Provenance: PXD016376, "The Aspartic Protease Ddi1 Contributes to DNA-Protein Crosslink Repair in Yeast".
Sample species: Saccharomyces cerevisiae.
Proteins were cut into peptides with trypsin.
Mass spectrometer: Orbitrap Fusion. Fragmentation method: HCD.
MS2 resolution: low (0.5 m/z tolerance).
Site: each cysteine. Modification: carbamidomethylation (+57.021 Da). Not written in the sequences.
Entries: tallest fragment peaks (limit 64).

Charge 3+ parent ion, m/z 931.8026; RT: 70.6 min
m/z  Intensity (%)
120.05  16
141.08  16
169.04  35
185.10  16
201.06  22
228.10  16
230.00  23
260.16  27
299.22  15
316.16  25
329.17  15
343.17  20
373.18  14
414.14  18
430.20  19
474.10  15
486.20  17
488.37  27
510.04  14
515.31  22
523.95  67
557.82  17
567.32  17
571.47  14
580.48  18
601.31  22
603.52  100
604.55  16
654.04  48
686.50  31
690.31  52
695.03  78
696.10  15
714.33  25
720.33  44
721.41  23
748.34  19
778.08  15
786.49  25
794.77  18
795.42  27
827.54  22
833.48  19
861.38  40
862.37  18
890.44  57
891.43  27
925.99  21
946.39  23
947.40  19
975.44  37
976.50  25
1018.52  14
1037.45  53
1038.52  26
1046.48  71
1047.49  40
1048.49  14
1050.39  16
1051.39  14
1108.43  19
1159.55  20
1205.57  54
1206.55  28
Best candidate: VTREDFLNALNDVTPAFGISEEDLK (secure)
Mods: none
Calculated mass: 2792.3869 Da
Backbone bonds with an ion: 17 of 24
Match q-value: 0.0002
Protein: Vesicular-fusion protein SEC18 (SEC18, P18759)
Position in protein: 497-521
Species: Saccharomyces cerevisiae
Precursor neutral mass: 2792.386 Da
Annotation: y11^2 603.52 | b12^2 695.03 | b9 1046.48 | b9^2 523.95 | y8 890.44 | y11 1205.57 | y9 1037.45 | y12^2 654.04 | y6 720.33 | b7 861.38 | b9 iso1 1047.49 | b8 975.44 | y11 iso1 1206.55 | y8 iso1 891.43 | b8^2 488.37 | y2 260.16 | y9 iso1 1038.52 | b8 iso1 976.50 | y6 iso1 721.41 | b5 601.31 | b2 201.06 | parent-H2O^3 925.99 | b10 1159.55 | y7 833.48 | y10 1108.43 | b6 748.34 | b7 iso1 862.37 | b10^2 580.48 | b14^2 794.77 | b4 486.20 | immonium F 120.05 | a3 329.17 | a9 1018.52